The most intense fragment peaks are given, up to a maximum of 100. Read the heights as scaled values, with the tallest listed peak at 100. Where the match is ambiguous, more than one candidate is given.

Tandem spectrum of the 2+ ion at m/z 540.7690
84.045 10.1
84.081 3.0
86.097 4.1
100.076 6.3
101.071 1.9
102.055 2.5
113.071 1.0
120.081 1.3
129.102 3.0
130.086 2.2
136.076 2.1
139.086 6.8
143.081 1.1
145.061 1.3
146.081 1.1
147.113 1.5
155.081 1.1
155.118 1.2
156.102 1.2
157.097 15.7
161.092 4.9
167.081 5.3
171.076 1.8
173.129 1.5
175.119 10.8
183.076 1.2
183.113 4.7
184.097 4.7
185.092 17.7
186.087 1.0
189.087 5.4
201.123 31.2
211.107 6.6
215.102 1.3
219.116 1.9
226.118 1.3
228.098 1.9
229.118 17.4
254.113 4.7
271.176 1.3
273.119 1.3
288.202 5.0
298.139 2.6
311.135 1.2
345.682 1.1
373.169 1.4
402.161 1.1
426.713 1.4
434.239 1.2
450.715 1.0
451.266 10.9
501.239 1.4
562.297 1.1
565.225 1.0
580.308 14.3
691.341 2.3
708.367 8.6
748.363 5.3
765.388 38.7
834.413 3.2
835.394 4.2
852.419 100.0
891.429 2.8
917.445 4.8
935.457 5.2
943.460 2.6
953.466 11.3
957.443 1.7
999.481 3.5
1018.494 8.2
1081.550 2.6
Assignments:
852.419 → y7
765.388 → y6
201.123 → a2
229.118 → b2
580.308 → y4
953.466 → y8
451.266 → y3
175.119 → y1
84.045 → imm. E-18
708.367 → y5
211.107 → b2-18
100.076 → a1
189.087 → int TS
748.363 → y6-17
935.457 → y8-18
288.202 → y2
161.092 → int TS-28
835.394 → y7-17
86.097 → imm. L/I
834.413 → y7-18
298.139 → b3-18
102.055 → imm. E
691.341 → y5-17
136.076 → imm. Y
101.071 → imm. Q
171.076 → int TS-18
426.713 → y7^2
373.169 → b4
273.119 → int SGQ
271.176 → y2-17
145.061 → int SG
434.239 → y3-17
345.682 → y5-18^2
562.297 → y4-18
402.161 → int SGQE
186.087 → int GQ
Sequence: (+26)-TTSGQEYIR, 80%

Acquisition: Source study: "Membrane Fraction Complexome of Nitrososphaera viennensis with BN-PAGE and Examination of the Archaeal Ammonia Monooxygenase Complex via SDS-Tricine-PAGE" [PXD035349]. Sample origin: Nitrososphaera viennensis EN76. Sample conditions: strain: EN76; material: membrane fraction; medium: freshwater medium with ammonium chloride and pyruvate; setting: continuous bioreactor culture; extract: n-dodecyl-beta-D-maltoside solubilised membrane proteins, gel bands. The protease used was trypsin. MS/MS acquired on Q Exactive HF. Where isotope peaks gave a fragment's charge, it was converted to its singly charged m/z.